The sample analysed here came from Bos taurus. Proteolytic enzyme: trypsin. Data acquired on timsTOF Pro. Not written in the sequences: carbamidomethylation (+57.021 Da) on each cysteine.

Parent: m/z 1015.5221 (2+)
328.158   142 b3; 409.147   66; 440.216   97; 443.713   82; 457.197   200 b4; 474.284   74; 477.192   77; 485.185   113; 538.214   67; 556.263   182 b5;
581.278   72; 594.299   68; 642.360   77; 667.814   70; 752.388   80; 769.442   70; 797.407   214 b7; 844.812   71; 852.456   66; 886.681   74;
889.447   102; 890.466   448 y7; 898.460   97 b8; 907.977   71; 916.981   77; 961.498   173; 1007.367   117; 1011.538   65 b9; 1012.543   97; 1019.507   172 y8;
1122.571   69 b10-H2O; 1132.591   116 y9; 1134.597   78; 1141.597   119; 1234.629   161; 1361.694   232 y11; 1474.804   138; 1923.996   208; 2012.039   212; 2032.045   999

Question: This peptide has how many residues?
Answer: The peptide has 17 residues.

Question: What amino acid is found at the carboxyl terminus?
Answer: Arginine, R.

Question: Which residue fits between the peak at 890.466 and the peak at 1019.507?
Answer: The spacing comes out at 129.041. That corresponds to glutamate (E), residue mass 129.043.

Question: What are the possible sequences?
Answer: {"AQQEVLQTLEPQVDYLR": 0.99}

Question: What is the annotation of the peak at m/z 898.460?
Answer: The identity of the m/z 898.460 peak is b8: the first 8 residues (AQQEVLQT), charge 1+.

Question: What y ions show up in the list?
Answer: y7, y8, y9 and y11.